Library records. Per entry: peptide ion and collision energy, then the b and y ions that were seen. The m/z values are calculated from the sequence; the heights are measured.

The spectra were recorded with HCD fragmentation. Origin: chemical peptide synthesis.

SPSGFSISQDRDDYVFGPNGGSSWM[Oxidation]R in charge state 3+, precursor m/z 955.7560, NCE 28
175.119 [88] (y1)
185.092 [347] (b2)
272.124 [111] (b3)
329.146 [188] (b4)
476.214 [258] (b5)
504.222 [673] (y9^2)
532.733 [605] (y10^2)
563.246 [90] (b6)
595.266 [68] (y4)
606.267 [375] (y11^2)
655.801 [89] (y12^2)
676.330 [65] (b7)
696.805 [317] (b13^2)
739.319 [119] (y6)
778.337 [337] (b14^2)
796.341 [330] (y7)
827.871 [566] (b15^2)
901.405 [141] (b16^2)
910.384 [195] (y8)
929.916 [144] (b17^2)
930.410 [235] (y16^2)
1007.436 [631] (y9)
1051.953 [83] (y18^2)
1063.974 [179] (b20^2)
1064.458 [1000] (y10)
1095.469 [579] (y19^2)
1152.011 [222] (y20^2)
1179.517 [96] (b23^2)
1195.527 [564] (y21^2)
1211.526 [560] (y11)
1269.061 [245] (y22^2)
1297.572 [284] (y23^2)
1310.595 [89] (y12)
1341.088 [358] (y24^2)
1654.734 [190] (b15)
1801.803 [105] (b16)
1858.824 [127] (b17)

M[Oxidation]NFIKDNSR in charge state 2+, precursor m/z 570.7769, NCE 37
175.119 [125] (y1)
262.086 [405] (b2)
262.151 [72] (y2)
310.162 [61] (y5^2)
366.704 [54] (y6^2)
376.194 [527] (y3)
409.154 [382] (b3)
440.238 [137] (y7^2)
491.221 [551] (y4)
497.259 [103] (y8^2)
522.238 [27] (b4)
619.316 [1000] (y5)
732.400 [645] (y6)
765.360 [11] (b6)
879.468 [371] (y7)
993.511 [94] (y8)

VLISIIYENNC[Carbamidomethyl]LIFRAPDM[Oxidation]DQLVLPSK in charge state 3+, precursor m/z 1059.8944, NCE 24
213.160 [396] (b2)
326.244 [150] (b3)
331.198 [322] (y3)
413.276 [266] (b4)
444.282 [108] (y4)
526.360 [289] (b5)
639.444 [186] (b6)
743.390 [229] (y13^2)
816.924 [158] (y14^2)
873.466 [126] (y15^2)
1124.067 [199] (y19^2)
1188.588 [389] (y20^2)
1261.625 [145] (b21^2)
1270.120 [1000] (y21^2)
1318.167 [171] (b22^2)
1326.662 [913] (y22^2)
1383.204 [225] (y23^2)
1483.262 [132] (y25^2)

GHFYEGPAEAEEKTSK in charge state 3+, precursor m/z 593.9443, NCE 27
147.113 [112] (y1)
195.088 [1000] (b2)
232.147 [14] (y4^2)
234.145 [83] (y2)
296.669 [29] (y5^2)
335.193 [117] (y3)
342.156 [422] (b3)
346.145 [28] (b6^2)
361.190 [40] (y6^2)
394.672 [258] (b7^2)
396.709 [274] (y7^2)
430.190 [153] (b8^2)
461.230 [140] (y8^2)
463.287 [86] (y4)
494.712 [148] (b9^2)
505.219 [102] (b4)
530.230 [61] (b10^2)
545.275 [177] (y10^2)
573.786 [347] (y11^2)
592.330 [214] (y5)
634.262 [167] (b5)
638.307 [185] (y12^2)
691.283 [529] (b6)
719.838 [409] (y13^2)
721.373 [289] (y6)
773.844 [29] (b14^2)
792.410 [396] (y7)
793.373 [819] (y14^2)
817.360 [39] (b15^2)
859.373 [216] (b8)
921.452 [174] (y8)
988.416 [107] (b9)
992.490 [114] (y9)
1089.542 [37] (y10)
1146.564 [55] (y11)
1188.496 [16] (b11)
1275.606 [26] (y12)

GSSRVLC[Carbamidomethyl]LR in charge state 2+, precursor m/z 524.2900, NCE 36
145.061 [78] (b2)
175.119 [1000] (y1)
288.203 [137] (y2)
380.692 [44] (b7^2)
388.194 [221] (b4)
408.747 [45] (y6^2)
448.234 [350] (y3)
452.263 [60] (y7^2)
487.262 [137] (b5)
561.318 [727] (y4)
600.346 [415] (b6)
660.386 [807] (y5)
760.377 [352] (b7)
873.461 [150] (b8)

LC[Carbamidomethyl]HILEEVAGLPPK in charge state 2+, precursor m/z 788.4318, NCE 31
147.113 [66] (y1)
244.166 [203] (y2)
274.122 [21] (b2)
341.218 [1000] (y3)
411.181 [353] (b3)
511.324 [18] (y5)
524.265 [155] (b4)
582.361 [18] (y6)
637.349 [77] (b5)
651.874 [62] (y12^2)
681.429 [16] (y7)
731.890 [17] (y13^2)
766.392 [50] (b6)
810.472 [45] (y8)
895.434 [80] (b7)
939.515 [65] (y9)
994.503 [71] (b8)
1052.599 [167] (y10)
1065.540 [38] (b9)
1122.561 [126] (b10)
1165.683 [68] (y11)
1235.645 [51] (b11)
1302.742 [35] (y12)